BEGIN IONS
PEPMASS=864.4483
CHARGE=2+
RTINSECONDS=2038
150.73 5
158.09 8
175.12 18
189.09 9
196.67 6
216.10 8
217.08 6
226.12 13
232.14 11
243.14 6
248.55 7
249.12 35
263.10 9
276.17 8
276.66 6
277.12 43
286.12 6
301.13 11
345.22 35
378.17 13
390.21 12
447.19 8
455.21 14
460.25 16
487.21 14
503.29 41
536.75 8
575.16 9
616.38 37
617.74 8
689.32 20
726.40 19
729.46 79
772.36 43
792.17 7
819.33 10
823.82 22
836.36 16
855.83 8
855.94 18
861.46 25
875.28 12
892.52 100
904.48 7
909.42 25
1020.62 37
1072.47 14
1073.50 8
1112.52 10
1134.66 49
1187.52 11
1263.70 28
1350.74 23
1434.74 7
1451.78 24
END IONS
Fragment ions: 892.52 is y7, 729.46 is y6, 1134.66 is y9, 277.12 is b2, 503.29 is y4, 616.38 is y5, 1020.62 is y8, 249.12 is a2, 1263.70 is y10, 1451.78 is y12, 1350.74 is y11, 726.40 is y12²⁺, 175.12 is y1, 855.94 is parent-NH3²⁺, 378.17 is b3, 390.21 is y3, 1112.52 is b9, 189.09 is internal TS, 276.17 is y2, 216.10 is internal NT, 447.19 is b4-H2O, 158.09 is y1-NH3, 243.14 is internal NK, 217.08 is internal SE
Ranked matches:
  FETSENKYLILNTR 99%
Modifications: none; Formula: C77H122N20O25; Calculated monoisotopic mass: 1726.8890 Da; Matched intensity: 61%; Source protein: Novel STAND NTPase 3 domain-containing protein (Fjoh_3532, A5FE28); Location: 280-293; Neutral mass: 1726.882 Da; Order not fixed by the main ion series: F1-E2

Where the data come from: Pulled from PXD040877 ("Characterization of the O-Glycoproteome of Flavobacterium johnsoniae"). Taxon: Flavobacterium johnsoniae UW101. Conditions of this sample: strain: UW101; extract: SDS-PAGE gel bands, trypsin digest. The protease here was trypsin. Which instrument? Orbitrap Fusion Lumos.